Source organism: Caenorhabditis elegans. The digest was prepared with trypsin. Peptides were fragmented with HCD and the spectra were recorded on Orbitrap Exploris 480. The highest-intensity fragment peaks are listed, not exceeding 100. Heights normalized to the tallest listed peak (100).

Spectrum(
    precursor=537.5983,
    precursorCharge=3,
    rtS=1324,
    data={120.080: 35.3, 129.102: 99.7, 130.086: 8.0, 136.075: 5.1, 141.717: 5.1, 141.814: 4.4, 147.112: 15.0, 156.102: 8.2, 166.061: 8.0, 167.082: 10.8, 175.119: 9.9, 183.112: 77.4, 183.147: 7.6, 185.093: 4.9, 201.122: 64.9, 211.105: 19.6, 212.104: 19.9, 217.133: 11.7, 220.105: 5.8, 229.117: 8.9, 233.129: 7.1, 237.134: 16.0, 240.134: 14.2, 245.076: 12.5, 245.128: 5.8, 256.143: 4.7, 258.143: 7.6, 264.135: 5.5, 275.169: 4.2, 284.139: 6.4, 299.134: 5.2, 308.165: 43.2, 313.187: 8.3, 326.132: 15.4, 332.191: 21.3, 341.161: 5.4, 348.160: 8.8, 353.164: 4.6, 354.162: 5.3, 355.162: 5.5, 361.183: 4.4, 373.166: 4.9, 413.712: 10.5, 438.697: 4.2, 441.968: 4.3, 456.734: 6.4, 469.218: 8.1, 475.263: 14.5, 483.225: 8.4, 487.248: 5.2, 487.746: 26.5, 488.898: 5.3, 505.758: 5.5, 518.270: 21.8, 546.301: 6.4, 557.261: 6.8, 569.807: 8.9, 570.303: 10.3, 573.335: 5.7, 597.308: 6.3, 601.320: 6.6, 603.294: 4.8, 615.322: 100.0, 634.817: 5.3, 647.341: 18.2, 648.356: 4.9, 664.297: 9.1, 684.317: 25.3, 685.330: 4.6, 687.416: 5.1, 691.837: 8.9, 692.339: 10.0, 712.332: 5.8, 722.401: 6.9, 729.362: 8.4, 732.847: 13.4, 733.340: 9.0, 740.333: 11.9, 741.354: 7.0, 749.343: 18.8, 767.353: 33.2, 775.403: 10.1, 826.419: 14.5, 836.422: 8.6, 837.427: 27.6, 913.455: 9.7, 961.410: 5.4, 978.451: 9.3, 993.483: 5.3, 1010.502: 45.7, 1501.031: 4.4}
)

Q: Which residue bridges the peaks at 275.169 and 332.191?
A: The step is 57.022; glycine (G) has residue mass 57.021 and matches it.

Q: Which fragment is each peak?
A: 147.112 = y1 +K, 275.169 = y2 +Q, 332.191 = y3 +G, 518.270 = y4 +W, 615.322 = y5 +P, 308.165 = y5^2+, 729.362 = y6 +N, 826.419 = y7 +P, 413.712 = y7^2+, 913.455 = y8 +S, 1010.502 = y9 +P, 505.758 = y9^2+, 569.807 = y10^2+ +K, 691.837 = y12^2+ +DE, 229.117 = b2 +EV, 732.847 = b13^2+, 129.102 = y1-H2O, 130.086 = y1-NH3, 258.143 = y2-NH3, 712.332 = y6-NH3, 993.483 = y9-NH3, 211.105 = b2-H2O, 326.132 = b3-H2O, 341.161 = b6-NH3^2+, 767.353 = b7-H2O, 978.451 = b9-H2O, 201.122 = a2, 167.082 = internal PS-H2O, 185.093 = internal PS, 212.104 = internal PN, 245.076 = internal DE, 256.143 = internal PW-CO, 284.139 = internal PW, 299.134 = internal SPN, 313.187 = internal KPS, 469.218 = internal PWGQ, 570.303 = y10^2+ isotope, 692.339 = y12^2+ isotope

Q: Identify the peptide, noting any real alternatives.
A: EVDEKPSPNPWGQK, very strong

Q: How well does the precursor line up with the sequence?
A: Expected m/z 537.5985; deviation -0.4 ppm.